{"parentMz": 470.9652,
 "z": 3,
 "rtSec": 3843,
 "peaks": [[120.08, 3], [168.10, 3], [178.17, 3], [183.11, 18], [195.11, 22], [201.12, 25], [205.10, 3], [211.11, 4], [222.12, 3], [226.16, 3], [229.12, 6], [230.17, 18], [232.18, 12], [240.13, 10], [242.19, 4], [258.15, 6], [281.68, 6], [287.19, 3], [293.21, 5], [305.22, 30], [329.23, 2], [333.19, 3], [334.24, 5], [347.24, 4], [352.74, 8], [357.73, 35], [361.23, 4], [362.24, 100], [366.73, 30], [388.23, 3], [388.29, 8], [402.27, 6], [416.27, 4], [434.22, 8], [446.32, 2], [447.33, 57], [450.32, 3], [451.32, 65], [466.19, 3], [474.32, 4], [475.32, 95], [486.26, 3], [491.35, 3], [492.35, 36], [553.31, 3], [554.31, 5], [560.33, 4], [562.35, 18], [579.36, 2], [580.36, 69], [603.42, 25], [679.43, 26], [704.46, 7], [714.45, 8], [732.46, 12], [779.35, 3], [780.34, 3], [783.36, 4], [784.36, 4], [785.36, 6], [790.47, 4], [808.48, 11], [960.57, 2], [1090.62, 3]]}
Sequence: GLK(tmtpro)EVEK(tmtpro) (fairly confident, 90%)
Mods: a TMTpro tag on K3 and a TMTpro tag on K7 | Explained intensity: 40% | Bond coverage: 4 of 6 | From protein: Creatine kinase U-type, mitochondrial (Ckmt1, P30275) | Protein positions: 290-296 | Protein's organism: Mus musculus
What each peak is:
226.16	y1++
281.68	y2-H2O++
293.21	b3-H2O++
305.22	cleaved tag
357.73	b4-H2O++
366.73	b4++
416.27	b5++
451.32	y1
562.35	y2-H2O
580.36	y2
603.42	b3
679.43	y3
704.46	a4
714.45	b4-H2O
732.46	b4
790.47	y4-H2O
808.48	y4
960.57	b6

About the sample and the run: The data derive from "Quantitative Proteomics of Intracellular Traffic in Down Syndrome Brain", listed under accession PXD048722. Derived from Mus musculus. The study asks whether chronic fluoxetine treatment in young adulthood changes the synaptic proteome of the cerebral cortex in the Ts65Dn Down syndrome mouse model compared with euploid littermates. Male trisomic and euploid mice received fluoxetine or water from 28 to 88 days of age (4 per group), and synaptic fractions were compared by multiplexed quantitative proteomics. Recorded for this sample: strain: Ts65Dn x B6C3F1 offspring; material: cerebral cortex synaptic fraction; extract: Triton-insoluble synaptic fraction. Enzyme used for proteolysis: trypsin. Spectra from Orbitrap Fusion.